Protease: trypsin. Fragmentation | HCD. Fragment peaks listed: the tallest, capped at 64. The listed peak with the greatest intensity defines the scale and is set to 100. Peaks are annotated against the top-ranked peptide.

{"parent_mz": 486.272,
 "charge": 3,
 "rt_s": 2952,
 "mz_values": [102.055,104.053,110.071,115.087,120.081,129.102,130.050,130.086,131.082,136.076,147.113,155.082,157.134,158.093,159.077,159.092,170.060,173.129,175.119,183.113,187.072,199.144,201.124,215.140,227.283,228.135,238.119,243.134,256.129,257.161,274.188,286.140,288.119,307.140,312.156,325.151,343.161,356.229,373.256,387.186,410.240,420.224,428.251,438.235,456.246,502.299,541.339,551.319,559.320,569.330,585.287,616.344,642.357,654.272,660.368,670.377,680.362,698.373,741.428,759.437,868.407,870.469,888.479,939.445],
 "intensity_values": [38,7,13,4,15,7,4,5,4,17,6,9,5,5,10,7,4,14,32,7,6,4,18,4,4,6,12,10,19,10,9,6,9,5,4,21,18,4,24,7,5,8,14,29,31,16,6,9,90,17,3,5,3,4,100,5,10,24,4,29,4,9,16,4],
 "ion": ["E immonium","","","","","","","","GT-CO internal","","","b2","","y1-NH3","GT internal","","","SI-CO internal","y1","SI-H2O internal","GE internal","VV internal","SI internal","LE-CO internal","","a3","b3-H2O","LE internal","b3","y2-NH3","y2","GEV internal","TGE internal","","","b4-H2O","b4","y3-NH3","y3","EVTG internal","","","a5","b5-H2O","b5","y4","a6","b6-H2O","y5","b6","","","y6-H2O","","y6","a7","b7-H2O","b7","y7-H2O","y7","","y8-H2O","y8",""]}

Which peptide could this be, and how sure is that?
1. PGTSILEVTGEVVR (confidence 99%)

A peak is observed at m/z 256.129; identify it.
That's b3 at m/z 256.129, in other words the first 3 residues (PGT), charge 1+.